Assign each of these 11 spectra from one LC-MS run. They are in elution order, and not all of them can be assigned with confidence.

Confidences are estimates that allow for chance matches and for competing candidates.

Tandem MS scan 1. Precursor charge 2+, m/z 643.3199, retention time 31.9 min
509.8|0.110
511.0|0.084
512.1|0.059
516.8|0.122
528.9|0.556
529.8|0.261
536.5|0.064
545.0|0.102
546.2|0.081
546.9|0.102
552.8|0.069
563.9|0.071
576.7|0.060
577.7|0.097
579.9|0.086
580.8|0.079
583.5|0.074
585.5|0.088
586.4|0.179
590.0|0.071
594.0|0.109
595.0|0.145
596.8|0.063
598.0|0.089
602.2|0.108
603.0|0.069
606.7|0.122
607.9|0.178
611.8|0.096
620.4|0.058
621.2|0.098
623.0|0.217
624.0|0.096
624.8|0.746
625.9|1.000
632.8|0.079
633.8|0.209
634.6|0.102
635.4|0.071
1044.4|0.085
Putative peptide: no peptide assigned

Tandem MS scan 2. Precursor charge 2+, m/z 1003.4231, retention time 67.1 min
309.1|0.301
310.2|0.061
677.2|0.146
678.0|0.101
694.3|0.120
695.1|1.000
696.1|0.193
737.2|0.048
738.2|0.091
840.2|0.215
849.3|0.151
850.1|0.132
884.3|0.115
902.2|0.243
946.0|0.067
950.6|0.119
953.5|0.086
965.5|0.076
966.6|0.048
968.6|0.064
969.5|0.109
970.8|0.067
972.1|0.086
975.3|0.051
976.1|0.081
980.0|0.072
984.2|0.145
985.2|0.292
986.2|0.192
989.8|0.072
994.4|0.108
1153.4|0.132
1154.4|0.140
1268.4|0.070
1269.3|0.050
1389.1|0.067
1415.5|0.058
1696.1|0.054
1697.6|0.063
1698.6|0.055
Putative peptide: SDSWNFDGENDKNMFAK with an M+1 precursor - probable
What each peak is: 738.2: y6, 1153.4: y10, 1268.4: y11, 1415.5: y12, 902.2: y15++, 737.2: b6, 1697.6: y14-H2O, 849.3: y14-H2O++, 950.6: y16-H2O++ or y8-NH3, 1269.3: y11 isotope, 1698.6: y14-H2O isotope

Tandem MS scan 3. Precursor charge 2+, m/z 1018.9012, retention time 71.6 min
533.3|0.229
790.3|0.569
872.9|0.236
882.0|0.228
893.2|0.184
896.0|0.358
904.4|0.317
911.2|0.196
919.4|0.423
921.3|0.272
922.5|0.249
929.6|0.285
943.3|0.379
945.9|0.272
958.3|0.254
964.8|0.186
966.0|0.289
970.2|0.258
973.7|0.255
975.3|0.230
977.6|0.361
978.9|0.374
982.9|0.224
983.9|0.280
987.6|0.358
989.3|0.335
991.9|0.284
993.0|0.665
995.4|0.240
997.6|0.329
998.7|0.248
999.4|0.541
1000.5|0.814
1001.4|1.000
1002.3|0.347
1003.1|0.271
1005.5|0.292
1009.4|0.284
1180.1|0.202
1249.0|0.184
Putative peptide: C(+57.02)LFC(+57.02)DC(+57.02)NFEGTVDENR with an M+1 precursor - probable
What each peak is: 533.3: y4, 790.3: y7, 919.4: y8, 882.0: y14++, 970.2: b7, 1009.4: prec-H2O++

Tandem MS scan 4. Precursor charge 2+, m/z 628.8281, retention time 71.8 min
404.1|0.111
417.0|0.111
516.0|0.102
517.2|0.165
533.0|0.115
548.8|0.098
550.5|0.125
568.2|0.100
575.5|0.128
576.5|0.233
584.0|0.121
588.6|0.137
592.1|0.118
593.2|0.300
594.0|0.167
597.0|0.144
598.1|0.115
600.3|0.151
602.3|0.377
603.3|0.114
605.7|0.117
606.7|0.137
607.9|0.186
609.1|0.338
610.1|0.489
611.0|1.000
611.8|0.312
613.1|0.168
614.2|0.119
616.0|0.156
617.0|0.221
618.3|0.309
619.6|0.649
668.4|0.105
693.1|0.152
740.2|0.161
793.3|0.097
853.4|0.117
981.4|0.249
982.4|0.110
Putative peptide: (+57.02)-FAQLLYTDTK - unlikely
What each peak is: 740.2: y6, 853.4: y7, 981.4: y8, 404.1: b3, 517.2: b4, 793.3: b6, 619.6: prec-H2O++, 982.4: y8 isotope

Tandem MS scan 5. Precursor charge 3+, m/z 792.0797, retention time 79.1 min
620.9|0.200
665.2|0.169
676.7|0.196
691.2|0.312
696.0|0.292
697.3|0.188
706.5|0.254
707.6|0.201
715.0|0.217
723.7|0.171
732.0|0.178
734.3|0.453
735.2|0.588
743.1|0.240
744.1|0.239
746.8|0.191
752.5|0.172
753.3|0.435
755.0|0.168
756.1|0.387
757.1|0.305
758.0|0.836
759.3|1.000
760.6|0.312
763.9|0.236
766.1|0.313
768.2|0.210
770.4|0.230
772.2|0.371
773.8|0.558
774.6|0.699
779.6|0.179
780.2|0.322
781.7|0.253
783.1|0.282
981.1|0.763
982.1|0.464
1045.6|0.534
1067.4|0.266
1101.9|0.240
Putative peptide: no confident match

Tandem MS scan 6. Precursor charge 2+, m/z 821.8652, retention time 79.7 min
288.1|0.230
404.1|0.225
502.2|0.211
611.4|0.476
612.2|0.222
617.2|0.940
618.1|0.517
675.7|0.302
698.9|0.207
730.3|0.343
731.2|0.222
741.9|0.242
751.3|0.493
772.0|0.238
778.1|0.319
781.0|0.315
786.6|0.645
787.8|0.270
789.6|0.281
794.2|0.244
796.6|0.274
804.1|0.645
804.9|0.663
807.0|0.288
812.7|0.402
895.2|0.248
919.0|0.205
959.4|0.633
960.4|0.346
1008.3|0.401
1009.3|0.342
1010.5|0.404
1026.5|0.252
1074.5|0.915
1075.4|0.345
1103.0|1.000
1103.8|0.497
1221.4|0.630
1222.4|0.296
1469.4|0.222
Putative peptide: EYEFDN(+0.98)NIDDVIR - likely; alternatively EYEFDNN(+0.98)IDDVIR - unlikely
What each peak is (top candidate): 288.1: y2, 502.2: y4, 617.2: y5, 730.3: y6, 959.4: y8, 1074.5: y9, 1221.4: y10, 611.4: y10++, 675.7: y11++, 1026.5: b8, 404.1: b3-H2O, 895.2: b7-H2O, 1008.3: b8-H2O, 812.7: prec-H2O++, 960.4: y8 isotope, 1075.4: y9 isotope, 1222.4: y10 isotope

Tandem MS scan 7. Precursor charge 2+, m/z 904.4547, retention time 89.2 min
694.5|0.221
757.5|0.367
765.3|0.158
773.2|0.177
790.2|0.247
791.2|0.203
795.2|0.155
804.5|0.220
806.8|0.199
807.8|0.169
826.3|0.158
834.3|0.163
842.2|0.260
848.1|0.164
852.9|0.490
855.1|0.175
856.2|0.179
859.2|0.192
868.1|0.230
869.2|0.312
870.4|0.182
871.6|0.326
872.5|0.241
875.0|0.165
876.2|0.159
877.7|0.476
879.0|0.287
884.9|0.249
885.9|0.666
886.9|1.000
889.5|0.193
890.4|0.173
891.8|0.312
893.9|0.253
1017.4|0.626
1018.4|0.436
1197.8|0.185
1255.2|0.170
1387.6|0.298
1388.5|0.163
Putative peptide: FTGNPC(+57.02)LPYPQMLLR with an M+1 precursor - possible
What each peak is: 757.5: y6, 1017.4: y8, 1387.6: y11, 694.5: y11++, 790.2: b7, 773.2: b7-NH3, 870.4: b8-NH3, 1018.4: y8 isotope

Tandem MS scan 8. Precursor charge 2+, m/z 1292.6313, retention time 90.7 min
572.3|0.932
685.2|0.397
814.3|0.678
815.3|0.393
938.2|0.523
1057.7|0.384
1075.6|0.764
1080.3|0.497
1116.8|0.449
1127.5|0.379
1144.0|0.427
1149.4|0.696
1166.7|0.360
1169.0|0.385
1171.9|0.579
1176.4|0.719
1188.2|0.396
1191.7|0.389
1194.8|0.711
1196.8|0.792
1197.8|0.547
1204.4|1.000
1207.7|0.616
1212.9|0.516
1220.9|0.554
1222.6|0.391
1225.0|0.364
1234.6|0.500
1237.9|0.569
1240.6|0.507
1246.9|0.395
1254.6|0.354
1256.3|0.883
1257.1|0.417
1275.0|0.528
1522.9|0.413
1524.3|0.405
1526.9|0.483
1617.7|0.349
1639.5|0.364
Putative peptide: VGDDLTLASADQYGSYIELPGGSVR with an M+1 precursor - possible
What each peak is: 572.3: y6, 685.2: y7, 814.3: y8, 1234.6: y12, 815.3: y8 isotope

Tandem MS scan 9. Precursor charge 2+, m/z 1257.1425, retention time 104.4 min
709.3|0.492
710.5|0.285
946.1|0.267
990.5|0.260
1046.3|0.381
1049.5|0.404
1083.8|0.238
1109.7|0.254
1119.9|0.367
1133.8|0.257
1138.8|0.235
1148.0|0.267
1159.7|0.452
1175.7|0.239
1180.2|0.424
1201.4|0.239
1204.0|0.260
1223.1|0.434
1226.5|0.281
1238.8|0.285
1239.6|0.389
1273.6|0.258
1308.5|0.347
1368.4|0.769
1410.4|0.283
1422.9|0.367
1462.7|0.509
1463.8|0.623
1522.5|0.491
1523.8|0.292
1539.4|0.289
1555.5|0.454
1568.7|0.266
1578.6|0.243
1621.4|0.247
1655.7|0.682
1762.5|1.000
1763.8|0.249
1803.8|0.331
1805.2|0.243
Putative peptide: VVGFADGEC(+57.02)DPIDFPIAPAIAIPK with an M+1 precursor - possible
What each peak is: 709.3: y7, 990.5: y10, 1462.7: y14, 1522.5: b14, 1803.8: b17, 710.5: y7 isotope

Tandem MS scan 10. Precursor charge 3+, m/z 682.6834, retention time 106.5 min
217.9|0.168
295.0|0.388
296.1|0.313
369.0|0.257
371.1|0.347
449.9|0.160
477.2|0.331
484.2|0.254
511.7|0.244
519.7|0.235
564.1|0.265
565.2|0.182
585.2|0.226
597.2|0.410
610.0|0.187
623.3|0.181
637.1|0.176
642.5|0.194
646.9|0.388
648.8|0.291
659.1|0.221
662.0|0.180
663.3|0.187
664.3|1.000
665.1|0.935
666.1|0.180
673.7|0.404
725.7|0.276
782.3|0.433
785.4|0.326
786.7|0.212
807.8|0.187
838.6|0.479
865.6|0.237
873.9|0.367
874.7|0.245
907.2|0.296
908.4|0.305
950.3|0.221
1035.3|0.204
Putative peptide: DALALIDNITVDDLSC(+57.02)VAK - probable
Termini: one end was not made by the enzyme
What each peak is: 217.9: y2, 477.2: y4, 564.1: y5, 907.2: y8, 725.7: y13++, 782.3: y14++, 838.6: y15++, 873.9: y16++, 371.1: b4, 484.2: b5, 597.2: b6, 785.4: b15++, 950.3: b18++, 511.7: b10-H2O++, 865.6: b16++ or y16-NH3++

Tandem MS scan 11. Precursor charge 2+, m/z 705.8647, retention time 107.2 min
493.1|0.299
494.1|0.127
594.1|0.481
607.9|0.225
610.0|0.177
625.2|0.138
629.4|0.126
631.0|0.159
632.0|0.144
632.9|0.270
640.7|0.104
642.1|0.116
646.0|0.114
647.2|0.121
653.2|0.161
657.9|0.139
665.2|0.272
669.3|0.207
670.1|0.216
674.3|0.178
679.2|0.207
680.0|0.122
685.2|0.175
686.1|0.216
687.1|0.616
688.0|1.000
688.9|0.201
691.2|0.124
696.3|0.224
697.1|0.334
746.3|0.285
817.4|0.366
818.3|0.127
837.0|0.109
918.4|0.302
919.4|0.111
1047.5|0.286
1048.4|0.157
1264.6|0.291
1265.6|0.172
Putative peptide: (+57.02)-IVTDFLATFQAQ - unlikely
What each peak is: 493.1: y4, 594.1: y5, 665.2: y6, 746.3: b6, 817.4: b7, 918.4: b8, 1264.6: b11, 647.2: y6-H2O, 1047.5: b9-H2O, 697.1: prec-H2O++, 494.1: y4 isotope, 818.3: b7 isotope, 919.4: b8 isotope, 1048.4: b9-H2O isotope, 1265.6: b11 isotope

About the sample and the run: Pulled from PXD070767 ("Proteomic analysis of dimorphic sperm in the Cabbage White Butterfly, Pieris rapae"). The sample was taken from Pieris rapae rapae. The study characterizes the sperm proteome of the Cabbage White butterfly, comparing fertilizing eupyrene sperm with anucleate apyrene sperm. Sperm morphs were separated by panning from wild-caught adult males, pooled three males per biological replicate (six per morph), and analyzed label-free with technical replicates. Enzymatic digestion was performed using trypsin. Acquisition details: instrument Orbitrap Fusion Lumos, fragmentation CID. Fragment masses are of low resolution, good to about 0.5 m/z.